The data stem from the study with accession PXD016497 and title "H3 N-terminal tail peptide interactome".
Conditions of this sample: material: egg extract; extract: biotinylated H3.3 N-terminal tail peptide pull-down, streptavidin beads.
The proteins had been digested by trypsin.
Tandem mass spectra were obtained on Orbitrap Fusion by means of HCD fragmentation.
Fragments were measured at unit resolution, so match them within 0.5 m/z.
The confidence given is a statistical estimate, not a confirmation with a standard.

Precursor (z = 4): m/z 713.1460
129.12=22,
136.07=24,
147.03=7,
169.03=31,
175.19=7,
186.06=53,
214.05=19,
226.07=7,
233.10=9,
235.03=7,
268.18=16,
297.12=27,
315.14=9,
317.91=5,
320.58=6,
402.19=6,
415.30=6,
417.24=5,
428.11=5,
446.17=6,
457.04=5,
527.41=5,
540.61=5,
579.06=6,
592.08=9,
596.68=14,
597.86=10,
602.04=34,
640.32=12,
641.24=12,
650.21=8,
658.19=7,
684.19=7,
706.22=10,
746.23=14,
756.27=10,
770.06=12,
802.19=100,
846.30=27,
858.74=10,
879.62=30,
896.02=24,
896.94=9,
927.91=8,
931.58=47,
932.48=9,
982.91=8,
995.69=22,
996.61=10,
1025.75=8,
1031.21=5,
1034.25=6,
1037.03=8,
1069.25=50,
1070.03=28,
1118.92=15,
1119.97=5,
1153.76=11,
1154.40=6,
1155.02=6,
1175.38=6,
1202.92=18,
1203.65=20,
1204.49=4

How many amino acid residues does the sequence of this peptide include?
Peptide length = 25 residues.

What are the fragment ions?
y1 +R at 175.19; y3 +NL at 402.19; y5 +HT at 640.32; y5^2+ at 320.58; y15^2+ at 896.02; y16^2+ +A at 931.58; y17^2+ +K at 995.69; y18^2+ +F at 1069.25; y19^2+ +V at 1118.92; y19^3+ at 746.23; y20^2+ +A at 1154.40; y20^3+ at 770.06; y21^2+ +P at 1202.92; y21^3+ at 802.19; y23^3+ +TM at 879.62; b2 +NV at 214.05; b3 +T at 315.14; b4 +M at 446.17; b11^2+ at 579.06; b18^2+ at 982.91; b3-H2O at 297.12; b4-H2O at 428.11; a2 at 186.06

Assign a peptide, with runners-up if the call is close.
{"NVTMPAVFKAPIRPDIVNFVHTNLR": "99%"}